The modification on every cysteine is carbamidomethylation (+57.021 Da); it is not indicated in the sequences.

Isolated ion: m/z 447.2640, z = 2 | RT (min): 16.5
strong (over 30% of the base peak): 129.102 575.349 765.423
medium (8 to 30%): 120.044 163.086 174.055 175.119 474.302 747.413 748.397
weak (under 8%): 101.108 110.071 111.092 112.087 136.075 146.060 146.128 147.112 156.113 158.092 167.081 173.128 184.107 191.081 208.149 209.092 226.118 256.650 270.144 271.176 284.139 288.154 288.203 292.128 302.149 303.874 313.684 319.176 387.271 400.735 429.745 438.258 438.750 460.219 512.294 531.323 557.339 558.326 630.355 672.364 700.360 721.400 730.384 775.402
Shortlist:
1) KW(+3.99)TSVIR (fairly confident, 90%)
Chemical formula: C40H68N12O11 | Calculated mass: 892.5131 Da | Mass error: +0.4 ppm | Intensity explained: 63% | Backbone bonds with an ion: 6 of 6 | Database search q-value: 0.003
Annotated peaks: a1 at 101.11, Imm-R-NH3 at 112.09, y1-NH3 at 158.09, y1 at 175.12, int. TSV-H2O at 270.14, y2-NH3 at 271.18, int. TSV at 288.15, y2 at 288.20, int. W(+3.99)T at 292.13, b2-NH3 at 302.15, b2 at 319.18, y3 at 387.27, parent-H2O++ at 438.26, parent-NH3++ at 438.75, y4 at 474.30, y5-H2O at 557.34, y5-NH3 at 558.33, y5 at 575.35, y6-H2O at 747.41, y6-NH3 at 748.40, y6 at 765.42

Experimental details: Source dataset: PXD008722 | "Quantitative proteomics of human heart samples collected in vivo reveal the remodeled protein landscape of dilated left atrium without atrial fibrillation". The sample was prepared from Homo sapiens. Sample details: material: right atrium biopsy; clinical group: mitral valve regurgitation; fraction: 11. The sample was digested using trypsin. Spectra were acquired by HCD fragmentation; the instrument was Q Exactive.